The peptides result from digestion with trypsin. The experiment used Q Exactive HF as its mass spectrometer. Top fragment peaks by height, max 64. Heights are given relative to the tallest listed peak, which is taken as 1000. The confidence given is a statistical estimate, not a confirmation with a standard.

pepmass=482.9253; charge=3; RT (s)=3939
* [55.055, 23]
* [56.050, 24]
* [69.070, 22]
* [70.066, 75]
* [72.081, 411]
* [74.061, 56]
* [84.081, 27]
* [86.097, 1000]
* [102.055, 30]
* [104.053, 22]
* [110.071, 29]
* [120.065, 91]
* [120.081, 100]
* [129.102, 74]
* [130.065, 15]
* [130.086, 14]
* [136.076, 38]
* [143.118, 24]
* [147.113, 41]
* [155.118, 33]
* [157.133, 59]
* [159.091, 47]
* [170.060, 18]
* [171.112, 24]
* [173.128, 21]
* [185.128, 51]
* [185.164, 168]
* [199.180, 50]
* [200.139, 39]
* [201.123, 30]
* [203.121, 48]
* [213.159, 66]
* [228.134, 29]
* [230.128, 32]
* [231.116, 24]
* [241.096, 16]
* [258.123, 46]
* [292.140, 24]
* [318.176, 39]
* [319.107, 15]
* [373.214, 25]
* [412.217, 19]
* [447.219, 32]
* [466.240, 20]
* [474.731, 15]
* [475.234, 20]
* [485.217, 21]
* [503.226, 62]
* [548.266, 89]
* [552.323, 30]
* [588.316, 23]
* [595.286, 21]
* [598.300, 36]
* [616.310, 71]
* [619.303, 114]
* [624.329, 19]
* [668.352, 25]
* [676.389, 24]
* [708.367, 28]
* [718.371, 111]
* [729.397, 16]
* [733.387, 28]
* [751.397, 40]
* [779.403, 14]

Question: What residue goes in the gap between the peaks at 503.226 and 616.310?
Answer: Between the peaks lies a gap of 113.084, matching leucine or isoleucine (L/I), for which the residue mass is 113.084.

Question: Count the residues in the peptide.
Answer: Residue count: 14.

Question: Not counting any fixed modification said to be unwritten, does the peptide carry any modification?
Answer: Yes - carbamidomethylation on C5.

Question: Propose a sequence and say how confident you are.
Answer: LAGTC[Carbamidomethyl]IIVATEGNK 99%

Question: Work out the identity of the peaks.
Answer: 72.081: imm(V), 74.061: y1++, 84.081: imm(K-NH3), 86.097: imm(L/I), 102.055: imm(E), 129.102: y1-H2O, 130.086: y1-NH3, 143.118: int(VA-CO), 147.113: y1, 157.133: a2, 171.112: int(VA), 185.128: b2, 185.164: int(IV-CO), 213.159: int(IV), 318.176: y3, 319.107: int(GTC[Carbamidomethyl]), 447.219: y4, 475.234: a5, 485.217: b5-H2O, 503.226: b5, 548.266: y5, 588.316: a6, 598.300: b6-H2O, 616.310: b6, 619.303: y6, 718.371: y7, 729.397: b7

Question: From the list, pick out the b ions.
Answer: b2, b5, b6 and b7.

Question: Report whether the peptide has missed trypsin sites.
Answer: No, none.

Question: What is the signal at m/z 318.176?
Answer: You are looking at y3 at m/z 318.176, which corresponds to the last 3 residues (GNK), charge 1+.

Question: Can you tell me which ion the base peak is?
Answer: The peak at m/z 86.097 belongs to imm(L/I), i.e. the immonium ion of leucine or isoleucine.